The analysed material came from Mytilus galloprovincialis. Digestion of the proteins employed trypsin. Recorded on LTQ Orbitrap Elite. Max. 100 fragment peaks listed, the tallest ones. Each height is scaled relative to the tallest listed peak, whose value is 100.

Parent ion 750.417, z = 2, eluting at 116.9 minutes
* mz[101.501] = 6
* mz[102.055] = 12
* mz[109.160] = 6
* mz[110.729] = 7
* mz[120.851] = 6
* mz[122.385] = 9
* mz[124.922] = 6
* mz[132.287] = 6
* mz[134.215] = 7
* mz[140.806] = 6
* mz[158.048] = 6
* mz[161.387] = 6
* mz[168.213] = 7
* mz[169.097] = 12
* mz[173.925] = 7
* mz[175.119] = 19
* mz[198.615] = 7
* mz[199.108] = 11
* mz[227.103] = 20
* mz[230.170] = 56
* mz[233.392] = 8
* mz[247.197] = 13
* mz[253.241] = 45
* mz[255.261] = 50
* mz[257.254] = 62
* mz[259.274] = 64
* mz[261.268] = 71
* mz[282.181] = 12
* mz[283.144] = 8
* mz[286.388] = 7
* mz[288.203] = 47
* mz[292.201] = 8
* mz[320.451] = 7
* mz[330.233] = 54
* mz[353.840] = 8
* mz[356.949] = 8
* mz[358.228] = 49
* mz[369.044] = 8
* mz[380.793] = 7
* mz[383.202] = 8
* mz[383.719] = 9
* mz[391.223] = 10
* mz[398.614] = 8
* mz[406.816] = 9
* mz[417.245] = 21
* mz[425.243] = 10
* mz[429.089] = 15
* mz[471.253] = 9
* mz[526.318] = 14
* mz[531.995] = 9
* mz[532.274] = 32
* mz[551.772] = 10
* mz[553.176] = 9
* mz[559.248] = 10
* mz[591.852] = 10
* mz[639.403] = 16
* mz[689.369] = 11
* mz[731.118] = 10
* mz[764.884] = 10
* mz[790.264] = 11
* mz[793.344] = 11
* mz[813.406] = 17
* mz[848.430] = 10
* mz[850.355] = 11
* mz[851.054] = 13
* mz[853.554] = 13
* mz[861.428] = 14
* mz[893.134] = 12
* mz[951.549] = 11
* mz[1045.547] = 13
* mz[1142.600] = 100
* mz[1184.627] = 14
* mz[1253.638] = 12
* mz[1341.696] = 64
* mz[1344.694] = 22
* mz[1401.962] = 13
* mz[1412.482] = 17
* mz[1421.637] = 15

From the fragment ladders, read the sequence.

For precursor m/z 750.417 and charge 2+: neutral mass 1498.819 Da.

The y series goes from the C-terminus, and its starting value is water plus a proton (19.018):
y1 175.119: +156.101 = R
y2 288.203: +113.084 = L/I
y3 417.245: +129.042 = E
y4 532.274: +115.029 = D
y ion 861.428: +329.154 = residues left unassigned
y ion 1045.547: +184.119 = a gap that may be A + L/I (this step gives no order)
y ion 1142.600: +97.053 = P
Difference between MH+ and the last y ion: 357.23 = Q with the terminal +229.16

Start at 1.007 (a proton) and follow the b series from the N-terminus:
b1 358.228: +357.221 = Q with the terminal +229.16
b3 526.318: +168.090 = a gap that may be A + P (this step gives no order)
b4 639.403: +113.085 = L/I

Across the two ladders, b 526.318 to the complement of y 1045.547: 71.03 = A

These singly charged ions give only part of the sequence: (tmt)-QPAL{329.154}DELR. Read L as L or I.

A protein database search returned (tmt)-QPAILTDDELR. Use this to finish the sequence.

329.154 = LTD (calculated 329.159)
Peptide mass: 1498.819 Da (calculated).

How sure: 99%
Ion assignments:
102.055  imm(E)
175.119  y1
230.170  whole tag
282.181  PAI internal
288.203  y2
330.233  a1
358.228  b1
417.245  y3
526.318  b3
532.274  y4
639.403  b4
861.428  y7
1045.547  y9
1142.600  y10